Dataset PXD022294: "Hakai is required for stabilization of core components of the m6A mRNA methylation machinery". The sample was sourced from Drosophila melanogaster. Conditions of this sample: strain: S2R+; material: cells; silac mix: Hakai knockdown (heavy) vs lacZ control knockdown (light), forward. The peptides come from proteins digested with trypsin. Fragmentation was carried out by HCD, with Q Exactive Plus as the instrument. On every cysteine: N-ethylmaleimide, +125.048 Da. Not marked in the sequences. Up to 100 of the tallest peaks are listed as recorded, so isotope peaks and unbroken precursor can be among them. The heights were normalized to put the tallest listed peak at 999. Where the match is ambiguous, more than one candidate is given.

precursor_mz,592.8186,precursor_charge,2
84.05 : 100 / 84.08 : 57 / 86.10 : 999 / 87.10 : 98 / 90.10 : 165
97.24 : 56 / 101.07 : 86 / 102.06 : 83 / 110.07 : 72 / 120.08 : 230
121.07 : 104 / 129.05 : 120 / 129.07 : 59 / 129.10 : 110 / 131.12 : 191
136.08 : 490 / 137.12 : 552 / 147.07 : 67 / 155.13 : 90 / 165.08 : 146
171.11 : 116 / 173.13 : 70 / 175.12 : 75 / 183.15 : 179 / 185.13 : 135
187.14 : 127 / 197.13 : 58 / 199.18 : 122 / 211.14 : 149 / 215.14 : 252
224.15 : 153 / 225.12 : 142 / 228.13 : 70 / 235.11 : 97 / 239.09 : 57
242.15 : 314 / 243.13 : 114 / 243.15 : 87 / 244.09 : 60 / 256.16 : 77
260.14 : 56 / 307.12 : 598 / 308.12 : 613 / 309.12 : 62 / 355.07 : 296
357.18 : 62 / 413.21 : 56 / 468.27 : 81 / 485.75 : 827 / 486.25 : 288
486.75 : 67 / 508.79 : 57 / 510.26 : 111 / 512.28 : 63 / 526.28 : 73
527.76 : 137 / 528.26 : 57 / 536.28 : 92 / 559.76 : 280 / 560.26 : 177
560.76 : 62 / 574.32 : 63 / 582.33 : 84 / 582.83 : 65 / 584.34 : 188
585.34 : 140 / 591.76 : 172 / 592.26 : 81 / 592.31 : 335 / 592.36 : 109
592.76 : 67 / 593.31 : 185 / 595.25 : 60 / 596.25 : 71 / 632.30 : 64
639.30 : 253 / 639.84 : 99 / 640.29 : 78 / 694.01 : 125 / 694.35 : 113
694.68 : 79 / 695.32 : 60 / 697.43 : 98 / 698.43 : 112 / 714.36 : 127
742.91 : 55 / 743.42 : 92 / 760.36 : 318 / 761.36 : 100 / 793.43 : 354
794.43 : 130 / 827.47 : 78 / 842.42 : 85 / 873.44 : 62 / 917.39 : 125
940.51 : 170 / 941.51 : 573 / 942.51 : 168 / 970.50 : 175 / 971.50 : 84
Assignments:
y_1	175.12
y_6	632.30
y_8	760.36
y_9	873.44
y_10	970.50
y_10^2	485.75
y_11^2	536.28
b_2	215.14
y_11-NH3^2	527.76
b_2-H2O	197.13
a_2	187.14
LGA internal	242.15
immonium L/I	86.10
immonium L/I 13C	87.10
LGA internal 13C	243.15
y_10^2 13C	486.25
y_10^2 13C2	486.75
y_11-NH3^2 13C	528.26
y_8 13C	761.36
y_10 13C	971.50
Proposed peptide: ITPLGAGQ[+0.9840]DVGR 0.95
Mass error: +2.5 ppm | Matched intensity: 27% | Protein: Integrator complex subunit 11 (IntS11, Q9VAH9) | Measured neutral mass: 1183.623 Da | Residues whose order the peaks leave open: G5-A6, G7-G11